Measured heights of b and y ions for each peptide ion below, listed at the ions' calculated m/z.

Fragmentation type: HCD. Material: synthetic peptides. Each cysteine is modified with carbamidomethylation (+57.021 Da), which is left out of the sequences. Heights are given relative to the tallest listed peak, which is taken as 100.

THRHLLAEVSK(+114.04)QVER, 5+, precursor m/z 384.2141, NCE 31
175.119: 45.0 = y1
239.114: 7.0 = b2
266.641: 17.0 = b4(2+)
304.162: 48.0 = y2
323.183: 69.0 = b5(2+)
379.725: 85.0 = b6(2+)
387.217: 12.0 = y5(2+)
395.215: 11.0 = b3
403.230: 61.0 = y3
415.243: 90.0 = b7(2+)
430.733: 24.0 = y6(2+)
479.764: 100.0 = b8(2+)
480.267: 65.0 = y7(2+)
529.299: 11.0 = b9(2+)
531.289: 72.0 = y4
532.274: 48.0 = b4
572.815: 7.0 = b10(2+)
645.358: 28.0 = b5
758.442: 12.0 = b6
773.426: 4.0 = y5
829.479: 9.0 = b7
860.458: 7.0 = y6
958.522: 10.0 = b8
959.527: 6.0 = y7

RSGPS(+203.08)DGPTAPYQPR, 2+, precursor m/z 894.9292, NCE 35
175.119: 5.0 = y1
244.140: 2.0 = b2
272.172: 12.0 = y2
400.230: 1.0 = y3
660.346: 10.0 = y5
688.326: 1.0 = b5
731.383: 11.0 = y6
803.353: 76.0 = b6
860.374: 2.0 = b7
929.484: 6.0 = y8
986.505: 100.0 = y9
1058.475: 2.0 = b9
1101.532: 10.0 = y10
1129.512: 8.0 = b10
1389.628: 5.0 = b12
1517.687: 7.0 = b13
1545.718: 2.0 = y13
1632.750: 4.0 = y14

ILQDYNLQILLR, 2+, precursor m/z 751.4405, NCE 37
175.119: 77.0 = y1
227.175: 47.0 = b2
288.203: 37.0 = y2
355.234: 20.0 = b3
401.287: 60.0 = y3
470.261: 8.0 = b4
514.371: 54.0 = y4
633.324: 2.0 = b5
642.430: 72.0 = y5
747.367: 7.0 = b6
755.514: 52.0 = y6
860.451: 3.0 = b7
869.557: 69.0 = y7
1032.620: 82.0 = y8
1147.647: 100.0 = y9
1275.706: 64.0 = y10
1388.790: 9.0 = y11

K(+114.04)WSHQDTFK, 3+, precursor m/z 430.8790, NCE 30
147.113: 59.0 = y1
294.181: 25.0 = y2
319.661: 6.0 = y5(2+)
388.190: 50.0 = y6(2+)
391.191: 6.0 = b5(2+)
395.229: 44.0 = y3
429.224: 2.0 = b2
431.706: 100.0 = y7(2+)
448.704: 11.0 = b6(2+)
499.228: 3.0 = b7(2+)
510.256: 38.0 = y4
524.746: 82.0 = y8(2+)
638.314: 48.0 = y5
653.315: 2.0 = b4
775.373: 23.0 = y6
862.405: 52.0 = y7
997.449: 2.0 = b7
1048.485: 19.0 = y8

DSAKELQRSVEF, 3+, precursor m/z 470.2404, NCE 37
166.086: 100.0 = y1
203.066: 15.0 = b2
464.746: 8.0 = b8(2+)
508.262: 11.0 = b9(2+)
531.241: 7.0 = b5
557.796: 4.0 = b10(2+)
622.318: 4.0 = b11(2+)
637.330: 2.0 = y5
644.325: 2.0 = b6
765.389: 3.0 = y6
878.473: 3.0 = y7
1007.516: 2.0 = y8
1015.517: 1.0 = b9

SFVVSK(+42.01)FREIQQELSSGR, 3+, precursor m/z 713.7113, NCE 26
235.108: 30.0 = b2
319.172: 1.0 = y3
334.176: 22.0 = b3
406.204: 5.0 = y4
433.245: 4.0 = b4
519.289: 6.0 = y5
520.277: 2.0 = b5
561.801: 1.0 = b9(2+)
648.331: 5.0 = y6
651.842: 6.0 = y11(2+)
725.376: 22.0 = y12(2+)
746.401: 2.0 = b12(2+)
776.390: 8.0 = y7
810.429: 15.0 = y13(2+)
810.923: 7.0 = b13(2+)
853.945: 94.0 = y14(2+)
903.479: 100.0 = y15(2+)
904.448: 8.0 = y8
953.013: 62.0 = y16(2+)
1122.594: 3.0 = b9
1235.678: 3.0 = b10
1363.737: 2.0 = b11

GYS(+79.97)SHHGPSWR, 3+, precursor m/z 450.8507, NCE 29
175.119: 20.0 = y1
221.092: 11.0 = b2
273.145: 20.0 = y4(2+)
301.656: 6.0 = y5(2+)
361.198: 7.0 = y2
370.185: 41.0 = y6(2+)
438.715: 25.0 = y7(2+)
448.230: 23.0 = y3
482.231: 22.0 = y8(2+)
545.283: 44.0 = y4
565.730: 13.0 = y9(2+)
602.305: 100.0 = y5
739.363: 51.0 = y6

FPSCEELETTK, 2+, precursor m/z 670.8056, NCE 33
147.113: 31.0 = y1
245.128: 17.0 = b2
248.160: 13.0 = y2
332.160: 5.0 = b3
349.208: 17.0 = y3
478.251: 11.0 = y4
505.229: 3.0 = y8(2+)
591.335: 11.0 = y5
597.271: 100.0 = y10(2+)
720.377: 13.0 = y6
750.276: 5.0 = b6
849.420: 21.0 = y7
863.360: 3.0 = b7
1009.451: 21.0 = y8
1096.483: 56.0 = y9
1193.535: 10.0 = y10

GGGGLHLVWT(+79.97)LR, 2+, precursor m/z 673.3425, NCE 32
175.119: 62.0 = y1
229.093: 20.0 = b4
288.203: 68.0 = y2
342.177: 7.0 = b5
479.236: 88.0 = b6
502.758: 10.0 = y7(2+)
592.320: 100.0 = b7
691.389: 70.0 = b8
754.365: 14.0 = y5
867.449: 19.0 = y6
877.468: 29.0 = b9
1004.508: 11.0 = y7

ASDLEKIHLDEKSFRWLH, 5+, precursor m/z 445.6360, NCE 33
156.077: 100.0 = y1
159.076: 10.0 = b2
269.161: 7.0 = y2
274.103: 3.0 = b3
368.198: 2.0 = y8(3+)
379.708: 2.0 = y5(2+)
423.224: 12.0 = y6(2+)
444.235: 3.0 = y10(3+)
455.240: 3.0 = y3
487.272: 11.0 = y7(2+)
489.921: 16.0 = y11(3+)
527.616: 5.0 = y12(3+)
551.793: 17.0 = y8(2+)
561.793: 2.0 = b10(2+)
570.314: 13.0 = y13(3+)
609.307: 16.0 = y9(2+)
611.341: 5.0 = y4
613.328: 12.0 = y14(3+)
651.023: 9.0 = y15(3+)
665.849: 18.0 = y10(2+)
689.365: 3.0 = y16(3+)
690.362: 5.0 = b12(2+)
718.376: 5.0 = y17(3+)
734.378: 25.0 = y11(2+)
758.410: 7.0 = y5
790.920: 12.0 = y12(2+)
845.442: 17.0 = y6
854.968: 5.0 = y13(2+)
919.489: 4.0 = y14(2+)
973.537: 4.0 = y7
1102.579: 3.0 = y8
1217.606: 6.0 = y9
1330.690: 4.0 = y10

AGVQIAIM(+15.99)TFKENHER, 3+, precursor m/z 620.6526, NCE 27
129.066: 3.0 = b2
175.119: 8.0 = y1
228.134: 31.0 = b3
278.135: 1.0 = y4(2+)
304.162: 2.0 = y2
356.193: 19.0 = b4
406.704: 1.0 = y6(2+)
469.277: 9.0 = b5
530.762: 4.0 = y8(2+)
540.314: 4.0 = b6
555.263: 3.0 = y4
604.280: 15.0 = y9(2+)
660.822: 24.0 = y10(2+)
684.306: 5.0 = y5
696.340: 100.0 = y11(2+)
752.882: 90.0 = y12(2+)
812.401: 3.0 = y6
816.912: 62.0 = y13(2+)
866.446: 4.0 = y14(2+)
894.957: 5.0 = y15(2+)
901.481: 1.0 = b9
959.469: 3.0 = y7
1060.517: 4.0 = y8

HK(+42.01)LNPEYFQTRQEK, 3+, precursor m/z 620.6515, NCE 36
147.113: 6.0 = y1
268.153: 14.0 = b4(2+)
308.172: 47.0 = b2
316.679: 6.0 = b5(2+)
381.201: 3.0 = b6(2+)
395.214: 2.0 = y6(2+)
421.256: 9.0 = b3
468.749: 7.0 = y7(2+)
535.299: 100.0 = b4
550.280: 8.0 = y8(2+)
560.315: 6.0 = y4
614.801: 2.0 = y9(2+)
632.352: 2.0 = b5
661.363: 24.0 = y5
663.328: 21.0 = y10(2+)
720.349: 4.0 = y11(2+)
728.870: 1.0 = b11(2+)
761.394: 33.0 = b6
776.891: 2.0 = y12(2+)
789.421: 31.0 = y6
861.944: 3.0 = y13(2+)
924.457: 10.0 = b7
936.490: 39.0 = y7
1071.526: 2.0 = b8
1099.553: 37.0 = y8
1228.596: 5.0 = y9
1325.648: 10.0 = y10
1439.691: 1.0 = y11

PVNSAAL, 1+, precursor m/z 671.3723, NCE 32
132.102: 1.0 = y1
197.128: 46.0 = b2
203.139: 5.0 = y2
274.176: 4.0 = y3
311.171: 100.0 = b3
361.208: 2.0 = y4
398.203: 56.0 = b4
469.241: 40.0 = b5
475.251: 5.0 = y5
540.278: 30.0 = b6

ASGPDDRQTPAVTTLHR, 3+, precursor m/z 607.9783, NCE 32
159.076: 15.0 = b2
175.119: 24.0 = y1
263.658: 3.0 = y4(2+)
312.178: 11.0 = y2
314.182: 13.0 = y5(2+)
363.716: 10.0 = y6(2+)
414.186: 2.0 = b8(2+)
425.262: 21.0 = y3
447.761: 41.0 = y8(2+)
464.710: 9.0 = b9(2+)
513.236: 10.0 = b10(2+)
526.310: 35.0 = y4
548.755: 14.0 = b11(2+)
598.289: 2.0 = b12(2+)
627.357: 100.0 = y5
640.365: 9.0 = y11(2+)
697.879: 20.0 = y12(2+)
726.426: 39.0 = y6
755.392: 15.0 = y13(2+)
755.878: 9.0 = b15(2+)
797.463: 31.0 = y7
803.918: 25.0 = y14(2+)
824.408: 5.0 = b16(2+)
827.364: 5.0 = b8
832.429: 70.0 = y15(2+)
875.945: 20.0 = y16(2+)
894.516: 58.0 = y8
928.412: 26.0 = b9
1025.465: 2.0 = b10
1096.502: 14.0 = b11
1195.570: 2.0 = b12